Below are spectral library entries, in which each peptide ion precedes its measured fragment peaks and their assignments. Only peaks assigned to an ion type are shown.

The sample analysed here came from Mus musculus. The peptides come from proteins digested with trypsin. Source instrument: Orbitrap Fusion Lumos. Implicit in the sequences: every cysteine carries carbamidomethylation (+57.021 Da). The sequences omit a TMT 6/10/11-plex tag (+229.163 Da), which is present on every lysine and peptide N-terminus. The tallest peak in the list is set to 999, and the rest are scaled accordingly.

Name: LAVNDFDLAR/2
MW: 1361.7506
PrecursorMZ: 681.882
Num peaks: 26
120.080 111 Imm-F
157.133 60 int LA-CO
158.092 122 y1-NH3
175.118 509 y1
185.128 67 int LA
229.129 93 y2-NH3
230.077 79 int ND
230.170 999 tag ion
246.156 61 y2
315.259 301 a1
342.213 129 y3-NH3
343.254 396 b1
359.240 715 y3
414.291 447 b2
474.265 90 y4
513.359 220 b3
621.335 512 y5
627.402 167 b4
673.370 80 prec-NH3++
742.429 590 b5
850.406 161 y7
889.497 97 b6
949.473 157 y8
1004.524 769 b7
1020.510 327 y9
1117.609 125 b8
P(correct): 99%

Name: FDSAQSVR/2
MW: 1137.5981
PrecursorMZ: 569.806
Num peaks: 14
112.087 83 Imm-R-NH3
158.092 205 y1-NH3
175.118 999 y1
230.170 653 tag ion
377.238 46 b1
492.265 142 b2
579.297 85 b3
647.347 253 y6
650.334 166 b4
762.374 87 y7
778.392 121 b5
847.416 82 b6-H2O
865.424 105 b6
964.490 200 b7
P(correct): 99%

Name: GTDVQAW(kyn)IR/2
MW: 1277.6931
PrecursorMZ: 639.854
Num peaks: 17
158.092 112 y1-NH3
175.118 494 y1
228.134 61 int VQ
230.169 522 tag ion
259.196 70 a1
287.191 100 b1
461.250 496 y3-NH3
503.266 999 b3
549.314 63 y4
602.334 445 b4
630.848 70 prec-H2O++
677.371 114 y5
702.398 72 a5
730.392 607 b5
776.440 638 y6
801.431 195 b6
991.503 311 b7
P(correct): 90%